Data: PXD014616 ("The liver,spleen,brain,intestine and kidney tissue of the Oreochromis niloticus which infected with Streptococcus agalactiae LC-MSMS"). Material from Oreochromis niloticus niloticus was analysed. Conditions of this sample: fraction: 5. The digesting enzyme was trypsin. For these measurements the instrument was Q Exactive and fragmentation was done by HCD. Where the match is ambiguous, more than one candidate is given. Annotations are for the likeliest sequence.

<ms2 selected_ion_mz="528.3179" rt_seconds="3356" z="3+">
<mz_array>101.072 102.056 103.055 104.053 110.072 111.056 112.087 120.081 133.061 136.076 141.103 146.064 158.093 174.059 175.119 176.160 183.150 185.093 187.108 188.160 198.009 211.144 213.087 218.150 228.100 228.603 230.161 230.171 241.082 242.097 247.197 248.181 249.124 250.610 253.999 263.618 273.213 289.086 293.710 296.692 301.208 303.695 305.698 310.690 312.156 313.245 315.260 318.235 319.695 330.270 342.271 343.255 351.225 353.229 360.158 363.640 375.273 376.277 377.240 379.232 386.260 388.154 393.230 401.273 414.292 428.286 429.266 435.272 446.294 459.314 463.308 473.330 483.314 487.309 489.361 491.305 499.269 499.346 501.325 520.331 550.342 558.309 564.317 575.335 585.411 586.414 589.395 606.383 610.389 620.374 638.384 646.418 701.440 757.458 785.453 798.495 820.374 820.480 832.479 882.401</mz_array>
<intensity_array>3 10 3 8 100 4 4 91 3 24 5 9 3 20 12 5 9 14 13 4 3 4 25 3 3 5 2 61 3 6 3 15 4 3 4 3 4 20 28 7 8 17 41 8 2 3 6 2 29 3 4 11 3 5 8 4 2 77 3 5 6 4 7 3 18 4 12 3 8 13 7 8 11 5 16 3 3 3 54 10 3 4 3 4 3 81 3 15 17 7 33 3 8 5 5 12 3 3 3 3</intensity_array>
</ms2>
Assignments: H immonium (110.072), F immonium (120.081), y3 (586.414), y1 (376.277), cleaved tag (230.171), b3 (501.325), b4 (638.384), b4++ (319.695), y3++ (293.710), internal-PD (213.087), b2 (414.292), a4 (610.389), y2 (489.361), internal-PD-CO (185.093), y5 (798.495), b3-H2O (483.314), b1 (343.255), internal-PL-CO (183.150), b4-H2O++ (310.690), y4 (701.440), a3 (473.330), internal-FPD (360.158), b5++ (393.230), b4-H2O (620.374), a1 (315.260), a5 (757.458), b5 (785.453), internal-PL (211.144), b7++ (499.269), y4++ (351.225)
Top candidate: [+229.1629]-LASHFPDPLK[+229.1629]
Posterior probability: 0.99
Chemical formula: C69[13C]8H121N15[15N]2O18; Mass error: +2.2 ppm; Backbone bonds with an ion: 9 of 9; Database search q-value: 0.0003; From protein: Alanine--glyoxylate aminotransferase 2, mitochondrial (AGXT2, I3JLI5); Taxon: Oreochromis niloticus